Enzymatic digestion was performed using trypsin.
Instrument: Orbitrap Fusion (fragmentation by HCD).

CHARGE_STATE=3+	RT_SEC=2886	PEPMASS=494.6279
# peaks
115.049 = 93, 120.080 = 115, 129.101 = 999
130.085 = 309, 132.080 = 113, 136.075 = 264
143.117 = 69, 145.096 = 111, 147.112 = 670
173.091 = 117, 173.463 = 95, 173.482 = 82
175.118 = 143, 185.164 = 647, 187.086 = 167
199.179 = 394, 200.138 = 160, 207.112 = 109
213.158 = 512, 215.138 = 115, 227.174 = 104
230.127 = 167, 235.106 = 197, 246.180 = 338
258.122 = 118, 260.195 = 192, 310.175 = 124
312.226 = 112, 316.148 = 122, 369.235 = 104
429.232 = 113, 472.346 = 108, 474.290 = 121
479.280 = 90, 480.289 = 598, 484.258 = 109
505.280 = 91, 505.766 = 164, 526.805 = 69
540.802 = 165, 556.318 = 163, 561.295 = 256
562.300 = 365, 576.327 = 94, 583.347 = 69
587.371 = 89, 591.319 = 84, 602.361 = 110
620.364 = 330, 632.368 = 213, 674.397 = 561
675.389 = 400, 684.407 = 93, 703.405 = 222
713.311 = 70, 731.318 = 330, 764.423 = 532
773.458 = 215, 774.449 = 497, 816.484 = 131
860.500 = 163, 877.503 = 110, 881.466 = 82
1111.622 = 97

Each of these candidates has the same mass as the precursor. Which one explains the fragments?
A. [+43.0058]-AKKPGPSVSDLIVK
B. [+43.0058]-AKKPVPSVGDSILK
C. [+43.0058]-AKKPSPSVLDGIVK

Candidate A: [+43.0058]-AKKPGPSVSDLIVK. The matched b and y ions number 14 for A, 8 for B and 8 for C.

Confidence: 85%
Fragment ions: 129.101: y1-H2O; 147.112: y1; 674.397: y6; 562.300: b11 2+; 246.180: y2; 620.364: y12 2+; 130.085: y1-NH3; 505.766: b10 2+; 556.318: y11 2+; 860.500: y8; 316.148: int SDL; 429.232: int SDLI; 472.346: y4; 1111.622: y11; 684.407: y13 2+; 115.049: b1; 479.280: y9 2+; 587.371: y5